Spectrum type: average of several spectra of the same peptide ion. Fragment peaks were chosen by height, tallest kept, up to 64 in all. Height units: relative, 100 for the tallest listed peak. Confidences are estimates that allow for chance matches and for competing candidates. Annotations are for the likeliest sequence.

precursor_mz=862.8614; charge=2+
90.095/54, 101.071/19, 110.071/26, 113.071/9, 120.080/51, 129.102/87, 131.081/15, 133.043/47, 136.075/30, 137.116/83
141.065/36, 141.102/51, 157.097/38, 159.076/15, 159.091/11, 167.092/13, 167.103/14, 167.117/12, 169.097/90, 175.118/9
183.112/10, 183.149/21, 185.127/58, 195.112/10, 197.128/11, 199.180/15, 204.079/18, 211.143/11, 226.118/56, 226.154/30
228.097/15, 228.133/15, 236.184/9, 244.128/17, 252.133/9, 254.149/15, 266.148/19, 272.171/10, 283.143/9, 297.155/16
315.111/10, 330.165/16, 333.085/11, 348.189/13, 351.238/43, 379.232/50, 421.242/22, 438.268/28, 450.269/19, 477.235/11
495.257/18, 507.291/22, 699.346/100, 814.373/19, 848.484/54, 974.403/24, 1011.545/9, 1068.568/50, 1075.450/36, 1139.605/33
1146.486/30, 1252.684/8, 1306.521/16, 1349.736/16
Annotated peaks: b2 = 157.097, b3-H2O = 283.143, a2 = 129.102, immonium F = 120.080, immonium C(cam) = 133.043, immonium Y = 136.075
Top candidate: GVS(cam)AC(cam)ATC(cam)DGFFYR(cam) 60%

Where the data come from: The origin of the sample is Escherichia coli. Fragmentation was carried out by HCD.